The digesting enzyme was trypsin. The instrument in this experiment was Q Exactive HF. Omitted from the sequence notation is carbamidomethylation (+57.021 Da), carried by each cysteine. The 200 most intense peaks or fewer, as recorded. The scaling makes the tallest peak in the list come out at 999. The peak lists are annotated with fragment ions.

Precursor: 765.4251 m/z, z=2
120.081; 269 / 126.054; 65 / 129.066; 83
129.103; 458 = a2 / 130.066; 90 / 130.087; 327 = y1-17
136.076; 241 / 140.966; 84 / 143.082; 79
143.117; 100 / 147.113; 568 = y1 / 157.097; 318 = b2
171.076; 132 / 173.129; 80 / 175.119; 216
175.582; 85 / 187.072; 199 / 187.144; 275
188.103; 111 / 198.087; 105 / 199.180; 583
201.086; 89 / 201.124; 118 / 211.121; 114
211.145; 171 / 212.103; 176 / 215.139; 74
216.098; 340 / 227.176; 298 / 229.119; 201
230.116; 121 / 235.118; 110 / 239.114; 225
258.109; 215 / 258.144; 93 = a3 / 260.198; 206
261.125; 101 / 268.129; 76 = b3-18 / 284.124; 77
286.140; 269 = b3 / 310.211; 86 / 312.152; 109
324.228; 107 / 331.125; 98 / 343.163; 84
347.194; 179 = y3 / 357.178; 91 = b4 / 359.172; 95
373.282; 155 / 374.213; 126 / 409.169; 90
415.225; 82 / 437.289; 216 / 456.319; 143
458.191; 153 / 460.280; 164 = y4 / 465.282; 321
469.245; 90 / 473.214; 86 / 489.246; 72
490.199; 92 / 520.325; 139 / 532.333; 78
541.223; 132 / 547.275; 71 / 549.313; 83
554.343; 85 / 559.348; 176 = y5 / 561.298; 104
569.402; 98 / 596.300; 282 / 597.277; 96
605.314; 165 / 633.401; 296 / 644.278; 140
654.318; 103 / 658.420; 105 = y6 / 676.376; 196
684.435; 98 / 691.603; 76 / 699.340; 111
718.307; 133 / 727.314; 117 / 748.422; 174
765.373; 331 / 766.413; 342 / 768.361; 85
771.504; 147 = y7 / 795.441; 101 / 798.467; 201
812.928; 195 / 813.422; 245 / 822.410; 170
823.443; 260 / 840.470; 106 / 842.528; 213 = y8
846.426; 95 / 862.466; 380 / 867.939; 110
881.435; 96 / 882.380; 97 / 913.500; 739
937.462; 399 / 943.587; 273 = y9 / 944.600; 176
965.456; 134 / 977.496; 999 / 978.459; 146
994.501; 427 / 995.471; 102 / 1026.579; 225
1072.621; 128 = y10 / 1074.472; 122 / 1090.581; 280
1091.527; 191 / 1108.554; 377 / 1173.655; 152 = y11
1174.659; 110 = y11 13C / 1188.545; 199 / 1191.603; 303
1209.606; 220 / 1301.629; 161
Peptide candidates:
1) VGEATETALVVLAEK (secure, 99%)
Mods: none; Calculated mass: 1528.8348 Da; Cleavages seen: 12 of 14; Observed mass: 1528.836 Da; Order not fixed by the main ion series: V1-G2, A13-E14